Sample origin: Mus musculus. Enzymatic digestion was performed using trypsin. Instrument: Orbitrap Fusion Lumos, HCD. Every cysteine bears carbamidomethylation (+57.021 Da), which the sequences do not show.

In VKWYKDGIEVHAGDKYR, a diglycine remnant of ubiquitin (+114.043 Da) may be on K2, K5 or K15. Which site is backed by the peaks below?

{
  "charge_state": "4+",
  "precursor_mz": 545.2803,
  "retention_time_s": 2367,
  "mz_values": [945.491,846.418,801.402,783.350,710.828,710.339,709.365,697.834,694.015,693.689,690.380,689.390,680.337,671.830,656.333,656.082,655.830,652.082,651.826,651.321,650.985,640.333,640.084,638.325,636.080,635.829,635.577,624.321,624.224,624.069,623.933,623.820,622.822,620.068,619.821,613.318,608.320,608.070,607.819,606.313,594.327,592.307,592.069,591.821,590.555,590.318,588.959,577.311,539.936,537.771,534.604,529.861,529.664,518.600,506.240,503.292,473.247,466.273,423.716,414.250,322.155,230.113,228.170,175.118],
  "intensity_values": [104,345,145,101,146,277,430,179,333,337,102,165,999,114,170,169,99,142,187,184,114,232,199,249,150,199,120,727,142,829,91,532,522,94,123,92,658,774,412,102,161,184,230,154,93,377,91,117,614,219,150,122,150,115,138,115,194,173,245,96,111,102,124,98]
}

A fit to b2 at 228.170, y13^3 at 534.604 and y13^2 at 801.402 is obtained with K5 and not with K2. y11^2 at 622.822, y12^2 at 680.337 and y6 at 709.365 can be matched with the modification on K5, but not with it on K15. The modification is located at K5, i.e. VKWYK(gg)DGIEVHAGDKYR.

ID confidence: 99%
Peaks accounted for:
ion	m/z
y1	175.118
b2	228.170
b3	414.250
y7^2	423.716
y3	466.273
y8^2	473.247
y13^3	534.604
y9^2	537.771
b4	577.311
y14^3	588.959
y11^2	622.822
y5	638.325
y15^3	650.985
y15^3 isotope	651.321
y12-NH3^2	671.830
y12^2	680.337
y16^3	693.689
y6	709.365
y13^2	801.402
y7	846.418
y8	945.491